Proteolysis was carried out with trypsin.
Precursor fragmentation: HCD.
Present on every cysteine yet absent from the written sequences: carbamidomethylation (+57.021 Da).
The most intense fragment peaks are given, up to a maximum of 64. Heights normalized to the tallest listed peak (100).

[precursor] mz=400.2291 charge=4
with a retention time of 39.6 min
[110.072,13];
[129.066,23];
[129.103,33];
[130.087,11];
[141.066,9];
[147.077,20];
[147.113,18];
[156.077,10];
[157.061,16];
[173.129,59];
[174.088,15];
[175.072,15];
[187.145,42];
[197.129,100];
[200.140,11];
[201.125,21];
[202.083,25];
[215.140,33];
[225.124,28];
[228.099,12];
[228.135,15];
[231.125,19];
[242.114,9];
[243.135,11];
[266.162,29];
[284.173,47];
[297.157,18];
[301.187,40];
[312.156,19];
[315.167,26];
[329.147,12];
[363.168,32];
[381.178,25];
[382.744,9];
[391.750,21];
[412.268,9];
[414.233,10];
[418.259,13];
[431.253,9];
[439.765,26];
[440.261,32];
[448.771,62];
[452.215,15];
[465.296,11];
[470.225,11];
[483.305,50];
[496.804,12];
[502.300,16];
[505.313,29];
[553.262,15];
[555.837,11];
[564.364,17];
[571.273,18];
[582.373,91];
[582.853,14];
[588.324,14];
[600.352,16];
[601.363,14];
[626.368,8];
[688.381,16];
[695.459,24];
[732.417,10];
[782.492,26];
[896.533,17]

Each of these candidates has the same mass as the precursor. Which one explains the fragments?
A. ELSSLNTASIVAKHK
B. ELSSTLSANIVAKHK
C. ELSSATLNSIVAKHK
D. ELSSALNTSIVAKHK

Best fit: C
Matching b and y ions: 9 for A, 7 for B, 13 for C and 10 for D.

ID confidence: 99%
Peak labels: 110.072: imm H, 129.103: y1-H2O, 130.087: y1-NH3, 147.077: int(SS-CO), 147.113: y1, 157.061: int(SS-H2O), 173.129: int(LS-CO), 174.088: int(NS-CO), 175.072: int(SS), 200.140: int(AK), 201.125: int(LS), 202.083: int(NS), 215.140: a2, 225.124: b2-H2O, 228.135: int(LN), 243.135: b2, 266.162: y2-H2O, 284.173: y2, 297.157: int(LNS-H2O), 312.156: b3-H2O, 315.167: int(LNS), 382.744: y7-H2O 2+, 391.750: y7 2+, 412.268: y3, 414.233: int(NSIV), 439.765: y8-H2O 2+, 440.261: y8-NH3 2+, 448.771: y8 2+, 465.296: y4-H2O, 470.225: b5-H2O, 483.305: y4, 496.804: y9-NH3 2+, 505.313: y9 2+, 555.837: y10 2+, 571.273: b6-H2O, 582.373: y5, 695.459: y6, 782.492: y7, 896.533: y8